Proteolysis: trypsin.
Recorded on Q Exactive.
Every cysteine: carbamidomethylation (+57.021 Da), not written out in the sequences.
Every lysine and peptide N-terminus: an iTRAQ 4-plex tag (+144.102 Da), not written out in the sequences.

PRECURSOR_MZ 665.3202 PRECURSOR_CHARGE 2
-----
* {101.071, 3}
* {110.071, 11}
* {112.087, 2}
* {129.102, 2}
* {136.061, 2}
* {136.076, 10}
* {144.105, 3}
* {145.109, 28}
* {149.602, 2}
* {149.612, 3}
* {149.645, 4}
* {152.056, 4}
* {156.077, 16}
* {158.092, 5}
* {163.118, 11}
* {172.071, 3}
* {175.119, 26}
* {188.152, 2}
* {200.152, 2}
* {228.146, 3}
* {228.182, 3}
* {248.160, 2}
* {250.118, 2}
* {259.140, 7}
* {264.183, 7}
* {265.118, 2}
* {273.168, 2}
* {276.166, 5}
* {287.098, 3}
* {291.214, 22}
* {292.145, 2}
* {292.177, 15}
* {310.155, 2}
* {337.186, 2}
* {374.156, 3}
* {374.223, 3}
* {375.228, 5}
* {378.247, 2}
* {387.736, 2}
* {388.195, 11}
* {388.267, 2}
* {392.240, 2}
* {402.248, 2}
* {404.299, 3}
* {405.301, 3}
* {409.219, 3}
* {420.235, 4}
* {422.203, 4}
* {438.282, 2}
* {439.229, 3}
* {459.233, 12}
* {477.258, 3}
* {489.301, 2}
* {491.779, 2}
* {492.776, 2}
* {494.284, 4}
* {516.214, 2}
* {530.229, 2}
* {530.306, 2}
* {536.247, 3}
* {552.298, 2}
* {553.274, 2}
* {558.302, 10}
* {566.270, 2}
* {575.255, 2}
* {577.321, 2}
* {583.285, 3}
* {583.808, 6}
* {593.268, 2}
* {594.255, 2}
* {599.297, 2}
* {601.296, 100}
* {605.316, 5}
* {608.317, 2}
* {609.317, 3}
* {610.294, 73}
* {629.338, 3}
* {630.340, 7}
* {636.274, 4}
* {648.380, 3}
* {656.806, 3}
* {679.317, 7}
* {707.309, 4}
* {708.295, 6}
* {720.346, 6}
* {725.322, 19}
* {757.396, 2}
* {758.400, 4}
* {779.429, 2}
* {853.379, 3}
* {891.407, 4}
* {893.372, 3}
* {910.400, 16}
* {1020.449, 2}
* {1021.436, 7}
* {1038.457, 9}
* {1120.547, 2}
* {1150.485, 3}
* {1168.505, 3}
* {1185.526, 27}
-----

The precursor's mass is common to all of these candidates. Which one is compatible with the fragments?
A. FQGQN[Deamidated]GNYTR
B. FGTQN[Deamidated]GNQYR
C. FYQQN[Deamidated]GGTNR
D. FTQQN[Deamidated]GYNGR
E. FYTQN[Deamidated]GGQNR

A, FQGQN[Deamidated]GNYTR.

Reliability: 99%
Assigned peaks: immonium Q = 101.071, immonium R-NH3 = 112.087, immonium Y = 136.076, intact tag = 145.109, y1-NH3 = 158.092, y1 = 175.119, y2-NH3 = 259.140, a1 = 264.183, y2 = 276.166, int N[Deamidated]GN = 287.098, b1 = 292.177, a2 = 392.240, b2 = 420.235, y3-NH3 = 422.203, y3 = 439.229, b3 = 477.258, y4-NH3 = 536.247, y4 = 553.274, a4 = 577.321, y5-NH3 = 593.268, b4 = 605.316, y5 = 610.294, precursor-NH3++ = 656.806, y6-H2O = 707.309, y6-NH3 = 708.295, b5 = 720.346, y6 = 725.322, y7 = 853.379, b7 = 891.407, y8-NH3 = 893.372, y8 = 910.400, y9-H2O = 1020.449, y9-NH3 = 1021.436, y9 = 1038.457